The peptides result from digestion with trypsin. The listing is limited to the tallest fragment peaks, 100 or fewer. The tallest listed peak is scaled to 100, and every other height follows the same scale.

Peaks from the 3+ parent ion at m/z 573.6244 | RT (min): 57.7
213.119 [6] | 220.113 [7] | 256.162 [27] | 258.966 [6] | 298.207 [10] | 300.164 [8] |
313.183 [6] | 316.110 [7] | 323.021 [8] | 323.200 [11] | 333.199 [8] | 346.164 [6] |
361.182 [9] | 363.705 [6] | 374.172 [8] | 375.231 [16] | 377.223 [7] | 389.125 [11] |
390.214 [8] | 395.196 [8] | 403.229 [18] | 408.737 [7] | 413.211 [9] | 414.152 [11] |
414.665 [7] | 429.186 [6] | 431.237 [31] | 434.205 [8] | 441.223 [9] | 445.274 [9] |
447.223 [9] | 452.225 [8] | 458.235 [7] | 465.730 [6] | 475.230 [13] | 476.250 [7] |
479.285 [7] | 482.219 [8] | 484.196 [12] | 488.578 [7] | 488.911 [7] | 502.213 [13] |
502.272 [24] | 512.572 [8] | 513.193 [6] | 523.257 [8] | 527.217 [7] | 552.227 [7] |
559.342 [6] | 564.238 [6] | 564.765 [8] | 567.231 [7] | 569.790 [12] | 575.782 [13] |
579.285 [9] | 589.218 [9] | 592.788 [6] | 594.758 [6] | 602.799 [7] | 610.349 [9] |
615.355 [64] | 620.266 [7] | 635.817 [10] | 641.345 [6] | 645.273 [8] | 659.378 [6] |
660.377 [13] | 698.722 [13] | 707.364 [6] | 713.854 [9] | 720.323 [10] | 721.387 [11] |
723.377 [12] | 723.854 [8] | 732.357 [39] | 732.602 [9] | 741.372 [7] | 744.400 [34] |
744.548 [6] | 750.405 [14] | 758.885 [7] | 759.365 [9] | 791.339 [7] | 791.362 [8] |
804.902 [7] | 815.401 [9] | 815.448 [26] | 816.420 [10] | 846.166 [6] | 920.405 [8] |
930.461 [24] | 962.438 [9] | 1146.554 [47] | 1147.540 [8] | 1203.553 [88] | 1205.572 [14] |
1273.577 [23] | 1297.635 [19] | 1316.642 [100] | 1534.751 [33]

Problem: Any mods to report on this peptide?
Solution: Yes, modified as follows: deamidation on Q11.

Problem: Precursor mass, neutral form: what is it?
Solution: It comes to 1717.851 Da, via (m/z − 1.00728) × 3.

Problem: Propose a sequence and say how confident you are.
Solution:
* LAAFLGSEDAQ[+0.9840]LAHFK 99%

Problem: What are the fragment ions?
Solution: y12 = 1316.642, y11 = 1203.553, y5 = 615.355, y10 = 1146.554, y13(2+) = 732.357, y6 = 744.400, y14 = 1534.751, y3 = 431.237, b3 = 256.162, y7 = 815.448, y8 = 930.461, y4 = 502.272, b4 = 403.229, b7 = 660.377, int(GSED) = 389.125, y14-NH3(2+) = 759.365, y10-H2O(2+) = 564.765, y13-NH3(2+) = 723.854, int(EDA) = 316.110, y14-H2O(2+) = 758.885, y8(2+) = 465.730

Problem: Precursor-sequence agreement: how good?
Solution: Calculation gives m/z 573.6298, hence an error of -9.4 ppm.